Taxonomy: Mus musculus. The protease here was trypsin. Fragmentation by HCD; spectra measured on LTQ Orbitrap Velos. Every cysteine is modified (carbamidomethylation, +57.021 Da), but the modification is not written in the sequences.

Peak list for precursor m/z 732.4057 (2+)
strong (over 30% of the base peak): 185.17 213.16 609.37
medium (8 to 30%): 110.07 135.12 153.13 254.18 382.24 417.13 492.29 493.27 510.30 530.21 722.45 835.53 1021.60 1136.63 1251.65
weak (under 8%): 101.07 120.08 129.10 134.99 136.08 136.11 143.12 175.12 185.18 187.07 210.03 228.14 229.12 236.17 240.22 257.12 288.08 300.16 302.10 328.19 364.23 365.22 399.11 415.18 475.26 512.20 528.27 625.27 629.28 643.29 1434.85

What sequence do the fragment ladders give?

Precursor m/z 732.4057, charge 2+, neutral mass 1462.797 Da.

The y ions, taken from the C-terminus, build up from water plus a proton (19.018):
y1 153.13: +134.11 = K(+6.02)
y2 254.18: +101.05 = T
y3 382.24: +128.06 = Q
y4 510.30: +128.06 = Q
y5 609.37: +99.07 = V
y6 722.45: +113.08 = L/I
y7 835.53: +113.08 = L/I
y(n) 1021.60: +186.07 = a gap (could be W, or A + D, or E + G, in either order)
y(n) 1136.63: +115.03 = D
y(n) 1251.65: +115.02 = D
Remainder from the last y ion to MH+: 212.15 = a gap (could be L/I + V, in either order)

Start at 1.007 (a proton) and follow the b series from the N-terminus:
b2 213.16: +212.15 = a gap (could be L/I + V, in either order)
b3 328.19: +115.03 = D
b(n) 629.28: +301.09 = a gap (could be D + W, in either order)

That gives <212.15>DD<186.07>LLVQQTK(+6.02); these steps do not settle the rest. I and L are not distinguished.

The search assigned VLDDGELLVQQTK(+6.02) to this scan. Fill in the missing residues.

The gap of 212.15 is VL, calculated 212.152.
The gap of 186.07 is GE, calculated 186.064.
Whole peptide: calculated 1462.797 Da, measured 1462.797.

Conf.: 99%
Peaks accounted for:
* 101.07 = imm. Q
* 135.12 = y1-H2O
* 136.11 = y1-NH3
* 153.13 = y1
* 185.17 = a2
* 187.07 = int(GE)
* 213.16 = b2
* 228.14 = int(VQ)
* 229.12 = int(LD)
* 236.17 = y2-H2O
* 254.18 = y2
* 257.12 = int(QQ)
* 288.08 = int(DDG)
* 300.16 = int(GEL)
* 302.10 = int(DGE)
* 328.19 = b3
* 364.23 = y3-H2O
* 365.22 = y3-NH3
* 382.24 = y3
* 415.18 = int(DGEL)
* 417.13 = int(DDGE)
* 492.29 = y4-H2O
* 493.27 = y4-NH3
* 510.30 = y4
* 609.37 = y5
* 629.28 = b6
* 722.45 = y6
* 835.53 = y7
* 1021.60 = y9
* 1136.63 = y10
* 1251.65 = y11